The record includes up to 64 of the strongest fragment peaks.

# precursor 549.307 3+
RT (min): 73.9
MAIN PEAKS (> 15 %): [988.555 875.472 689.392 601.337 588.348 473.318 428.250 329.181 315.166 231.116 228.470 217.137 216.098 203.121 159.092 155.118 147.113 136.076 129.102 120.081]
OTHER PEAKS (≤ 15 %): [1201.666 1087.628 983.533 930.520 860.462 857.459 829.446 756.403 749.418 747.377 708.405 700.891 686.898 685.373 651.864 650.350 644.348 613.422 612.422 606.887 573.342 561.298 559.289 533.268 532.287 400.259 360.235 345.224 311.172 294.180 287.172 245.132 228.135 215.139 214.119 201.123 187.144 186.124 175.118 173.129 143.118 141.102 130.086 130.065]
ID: VMLTNVLWTDLGRK - near certain, 99%
Modifications: none | Elemental formula: C74H124N20O20S | Calculated mass: 1644.9021 Da | Intensity explained: 64% | Bonds covered: 11 of 13 | Source protein: Sentrin-specific protease 7 (SENP7, Q9BQF6) | Location: 99-112 | Organism: Homo sapiens | Precursor neutral mass: 1644.899 Da | Order not fixed by the main ion series: V1-M2, G12-R13
Annotated peaks: 203.121 a2, 875.472 y7, 988.555 y8, 689.392 y6, 473.318 y4, 216.098 int. TN, 231.116 b2, 159.092 W immonium, 601.337 y10++, 315.166 int. TNV, 129.102 y1-H2O, 428.250 int. LTNV, 329.181 int. LTN, 588.348 y5, 147.113 y1, 217.137 int. ML-CO, 1201.666 y10, 186.124 int. NV-CO, 311.172 int. LTN-H2O, 651.864 y11++, 187.144 int. LT-CO, 1087.628 y9, 708.405 y12++, 214.119 int. NV, 215.139 int. LT, 559.289 b5, 245.132 int. ML, 360.235 y3, 130.086 y1-NH3, 857.459 y7-H2O

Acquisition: Species: Homo sapiens. Experimental condition: strain: HEK-293T; material: nuclear extract; extract: mNeonGreen-Trap immunoprecipitation. Peptides were generated by digestion with trypsin. Peptides were fragmented with HCD and the spectra were recorded on Orbitrap Exploris 480.